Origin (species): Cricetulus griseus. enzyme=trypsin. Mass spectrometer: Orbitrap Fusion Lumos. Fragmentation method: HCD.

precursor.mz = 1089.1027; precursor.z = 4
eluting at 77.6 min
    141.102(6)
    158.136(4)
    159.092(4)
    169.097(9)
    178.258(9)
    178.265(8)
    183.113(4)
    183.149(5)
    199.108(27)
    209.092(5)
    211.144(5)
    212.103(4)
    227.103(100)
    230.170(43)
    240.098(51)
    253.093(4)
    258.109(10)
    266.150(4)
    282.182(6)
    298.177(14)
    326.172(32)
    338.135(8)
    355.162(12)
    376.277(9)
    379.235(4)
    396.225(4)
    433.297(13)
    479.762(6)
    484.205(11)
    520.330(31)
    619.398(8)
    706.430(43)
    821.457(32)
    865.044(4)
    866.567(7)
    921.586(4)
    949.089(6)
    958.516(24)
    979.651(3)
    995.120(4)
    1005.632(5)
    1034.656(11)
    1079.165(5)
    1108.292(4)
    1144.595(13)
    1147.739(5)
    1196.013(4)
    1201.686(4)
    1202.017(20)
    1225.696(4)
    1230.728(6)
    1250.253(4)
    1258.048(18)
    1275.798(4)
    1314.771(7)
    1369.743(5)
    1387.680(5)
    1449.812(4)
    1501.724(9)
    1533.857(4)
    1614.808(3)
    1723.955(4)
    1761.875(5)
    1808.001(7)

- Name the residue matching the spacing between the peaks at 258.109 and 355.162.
  Observed difference: 97.053. Matching residue: proline (P). Residue mass: 97.053.

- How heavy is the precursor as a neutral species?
  Computed: 4352.382 Da. Method: (m/z − 1.00728) × 4.

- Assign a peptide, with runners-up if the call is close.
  {"[Acetyl]-SQPEVPAPLANLK[TMT6plex]IQYTK[TMT6plex]IFINNEWHDSVSGK[TMT6plex]": "confident, 99%"}

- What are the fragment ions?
  m/z 376.277: y1 +K[TMT6plex]
m/z 433.297: y2 +G
m/z 520.330: y3 +S
m/z 619.398: y4 +V
m/z 706.430: y5 +S
m/z 821.457: y6 +D
m/z 958.516: y7 +H
m/z 479.762: y7²⁺
m/z 1144.595: y8 +W
m/z 1387.680: y10 +NE
m/z 1501.724: y11 +N
m/z 1614.808: y12 +I
m/z 1761.875: y13 +F
m/z 1201.686: y25³⁺
m/z 258.109: b2 +[Acetyl]-SQ
m/z 355.162: b3 +P
m/z 484.205: b4 +E
m/z 240.098: b2-H2O
m/z 338.135: b3-NH3
m/z 141.102: internal PA-CO
m/z 169.097: internal PA
m/z 183.149: internal PL-CO
m/z 199.108: internal PE-CO
m/z 209.092: internal PE-H2O
m/z 211.144: internal PL
m/z 227.103: internal PE
m/z 253.093: internal HD
m/z 266.150: internal PAP
m/z 282.182: internal APL
m/z 326.172: internal PEV
m/z 379.235: internal PAPL
m/z 396.225: internal PLAN
m/z 866.567: internal PLANLK[TMT6plex]
m/z 159.092: immonium W
m/z 230.170: intact tag

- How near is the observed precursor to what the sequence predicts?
  The expected m/z is 1089.1017, making the error +0.9 ppm.

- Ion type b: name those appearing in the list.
  b2, b3 and b4.